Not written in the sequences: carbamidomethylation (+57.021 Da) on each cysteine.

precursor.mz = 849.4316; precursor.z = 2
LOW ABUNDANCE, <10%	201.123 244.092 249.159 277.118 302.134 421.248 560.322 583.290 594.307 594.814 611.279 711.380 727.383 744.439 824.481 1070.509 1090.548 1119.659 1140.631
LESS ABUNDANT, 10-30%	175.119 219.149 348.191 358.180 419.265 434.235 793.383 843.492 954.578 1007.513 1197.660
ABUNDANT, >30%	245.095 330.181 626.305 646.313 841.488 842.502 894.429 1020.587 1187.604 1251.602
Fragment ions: [(1187.60, "y11-CH4SO"), (1251.60, "y11"), (330.18, "b3-H2O"), (894.43, "y8"), (646.31, "y6"), (626.31, "y11²⁺"), (1007.51, "y9"), (348.19, "b3"), (434.24, "y4"), (793.38, "y7"), (175.12, "y1"), (358.18, "internal PM[Oxidation]I"), (1090.55, "y10-CH4SO"), (594.81, "y11-CH4SO²⁺ 13C"), (594.31, "y11-CH4SO²⁺"), (201.12, "b2")]
Peptide call: LSFVPM[Oxidation]ITFPDATSR [0.99]
Molecular formula: C77H120N18O23S
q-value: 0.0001
Residues whose order the peaks leave open: L1-S2, P5-M6, P10-D11, A12-S14

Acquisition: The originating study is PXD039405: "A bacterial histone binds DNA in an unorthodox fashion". Sample conditions: organism: Bdellovibrio bacteriovorus; material: cells; extract: whole cell extract; method: Q Exactive, HCD, 120 min gradient. Protein cleavage by trypsin. Method used for fragmentation: HCD.